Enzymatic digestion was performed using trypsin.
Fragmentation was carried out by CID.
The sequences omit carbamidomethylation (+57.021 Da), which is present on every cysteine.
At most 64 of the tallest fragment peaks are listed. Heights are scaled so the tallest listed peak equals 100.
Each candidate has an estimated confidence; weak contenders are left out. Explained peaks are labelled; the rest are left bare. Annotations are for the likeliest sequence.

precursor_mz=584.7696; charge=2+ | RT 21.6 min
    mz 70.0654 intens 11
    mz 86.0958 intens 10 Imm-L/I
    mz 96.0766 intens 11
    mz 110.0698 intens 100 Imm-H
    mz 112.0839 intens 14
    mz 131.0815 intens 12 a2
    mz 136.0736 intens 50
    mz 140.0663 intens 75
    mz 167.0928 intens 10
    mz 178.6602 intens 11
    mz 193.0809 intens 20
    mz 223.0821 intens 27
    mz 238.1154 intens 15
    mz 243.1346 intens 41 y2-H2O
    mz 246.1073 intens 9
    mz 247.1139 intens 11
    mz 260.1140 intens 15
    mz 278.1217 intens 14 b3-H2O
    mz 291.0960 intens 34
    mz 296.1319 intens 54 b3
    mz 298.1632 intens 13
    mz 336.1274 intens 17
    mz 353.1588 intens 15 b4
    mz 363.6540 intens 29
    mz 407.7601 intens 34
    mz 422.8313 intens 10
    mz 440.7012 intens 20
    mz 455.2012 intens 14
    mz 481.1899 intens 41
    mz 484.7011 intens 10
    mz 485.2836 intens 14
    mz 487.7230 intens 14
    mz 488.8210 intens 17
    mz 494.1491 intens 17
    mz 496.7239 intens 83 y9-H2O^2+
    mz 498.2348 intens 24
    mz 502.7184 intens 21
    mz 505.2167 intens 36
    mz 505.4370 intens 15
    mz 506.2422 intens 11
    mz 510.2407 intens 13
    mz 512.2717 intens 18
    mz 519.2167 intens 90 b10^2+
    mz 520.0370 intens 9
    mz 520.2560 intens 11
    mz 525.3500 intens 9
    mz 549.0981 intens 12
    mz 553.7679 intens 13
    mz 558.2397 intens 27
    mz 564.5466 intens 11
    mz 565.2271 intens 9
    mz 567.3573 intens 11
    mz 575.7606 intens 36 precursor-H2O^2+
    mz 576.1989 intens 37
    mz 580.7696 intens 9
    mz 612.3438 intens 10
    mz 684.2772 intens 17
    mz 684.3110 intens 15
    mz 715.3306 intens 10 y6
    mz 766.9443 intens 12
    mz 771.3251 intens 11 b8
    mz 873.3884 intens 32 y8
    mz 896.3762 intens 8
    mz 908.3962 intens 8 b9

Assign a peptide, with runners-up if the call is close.
1) SAHGTTESHEL (0.90)

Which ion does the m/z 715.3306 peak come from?
The ion y6 accounts for m/z 715.3306: the last 6 residues (TESHEL), charge 1+.

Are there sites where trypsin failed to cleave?
No.

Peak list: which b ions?
b3, b4, b8, b9 and b10.